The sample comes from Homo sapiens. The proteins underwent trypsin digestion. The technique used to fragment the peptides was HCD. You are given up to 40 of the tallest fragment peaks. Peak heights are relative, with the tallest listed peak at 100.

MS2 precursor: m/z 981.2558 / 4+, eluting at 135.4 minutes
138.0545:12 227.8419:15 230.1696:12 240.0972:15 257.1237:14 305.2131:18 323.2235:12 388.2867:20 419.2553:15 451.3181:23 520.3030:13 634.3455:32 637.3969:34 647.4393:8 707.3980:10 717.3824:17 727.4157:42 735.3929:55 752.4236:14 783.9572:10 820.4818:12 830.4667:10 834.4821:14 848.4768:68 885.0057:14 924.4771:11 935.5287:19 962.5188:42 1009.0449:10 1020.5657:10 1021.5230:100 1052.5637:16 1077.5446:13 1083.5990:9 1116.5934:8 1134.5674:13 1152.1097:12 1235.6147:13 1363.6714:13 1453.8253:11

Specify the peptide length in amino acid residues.
Peptide length = 27 residues.

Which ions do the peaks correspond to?
y1 +K(+304.21)	451.3181
y2 +W	637.3969
y3 +D	752.4236
y5 +GD	924.4771
y6 +P	1021.5230
y7 +K(+304.21)	1453.8253
y7++	727.4157
y8++ +I	783.9572
y9++ +T	834.4821
y10++ +T	885.0057
y11++ +T	935.5287
y12++ +M(+15.99)	1009.0449
y13++ +S	1052.5637
y14++ +Q	1116.5934
y15++ +A	1152.1097
b1 +(+304.21)-N	419.2553
b2 +T	520.3030
b3 +N	634.3455
b4 +T	735.3929
b5 +I	848.4768
b6 +N	962.5188
b7 +N(+0.98)	1077.5446
b8 +G	1134.5674
b9 +T	1235.6147
b10 +Q	1363.6714
y13-CH4SO++	1020.5657
b4-H2O	717.3824
b5-H2O	830.4667
a4	707.3980
a5	820.4818
internal-QQ	257.1237
internal-TIK(+304.21)	647.4393
tag ion	305.2131

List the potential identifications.
(+304.21)-NTNTINN(+0.98)GTQQQAQSM(+15.99)TTTIK(+304.21)PGDDWK(+304.21)
Confidence: high, 98%

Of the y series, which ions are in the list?
y1, y2, y3, y5, y6, y7, y8, y9, y10, y11, y12, y13, y14 and y15.